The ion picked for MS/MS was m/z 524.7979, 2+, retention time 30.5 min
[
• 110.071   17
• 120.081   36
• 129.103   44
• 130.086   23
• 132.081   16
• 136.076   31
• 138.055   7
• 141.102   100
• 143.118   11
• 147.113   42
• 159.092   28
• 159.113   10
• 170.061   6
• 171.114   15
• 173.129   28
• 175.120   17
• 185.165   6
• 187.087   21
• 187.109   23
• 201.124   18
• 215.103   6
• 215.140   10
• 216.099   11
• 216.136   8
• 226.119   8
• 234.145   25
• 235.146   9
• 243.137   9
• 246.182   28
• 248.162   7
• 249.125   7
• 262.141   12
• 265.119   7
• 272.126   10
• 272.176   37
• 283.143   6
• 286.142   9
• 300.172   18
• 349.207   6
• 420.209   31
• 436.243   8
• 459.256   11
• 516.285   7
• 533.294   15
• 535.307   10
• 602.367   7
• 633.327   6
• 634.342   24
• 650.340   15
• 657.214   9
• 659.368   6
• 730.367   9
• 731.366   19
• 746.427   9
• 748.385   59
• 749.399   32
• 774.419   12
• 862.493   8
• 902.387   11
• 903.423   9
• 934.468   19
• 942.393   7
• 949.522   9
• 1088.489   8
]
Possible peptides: {"VSIVDVSTTK": 0.99}
Modified residues: none
Monoisotopic mass: 1047.5812 Da
Precursor mass error: +0.1 ppm
Matched intensity: 22%
Cleavages seen: 9 of 9
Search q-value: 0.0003
Precursor neutral mass: 1047.581 Da
Fragment assignments: 147.113 (y1); 248.162 (y2); 349.207 (y3); 436.243 (y4); 535.307 (y5); 650.340 (y6); 749.399 (y7); 862.493 (y8); 949.522 (y9); 187.109 (b2); 129.103 (y1-H2O); 130.086 (y1-NH3); 159.113 (a2); 516.285 (prec-NH3++)

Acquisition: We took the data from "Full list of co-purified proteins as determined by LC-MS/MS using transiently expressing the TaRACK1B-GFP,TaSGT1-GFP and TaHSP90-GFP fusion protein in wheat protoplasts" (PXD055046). Sampled organism(s): Triticum aestivum. Sample details: material: protoplasts; genotype: transient expression of TaSGT1-GFP; treatment: bait TaSGT1-GFP; time: 16 h after transfection; extract: immunoprecipitation eluate. Peptides were produced with trypsin as the protease. Fragmentation by HCD.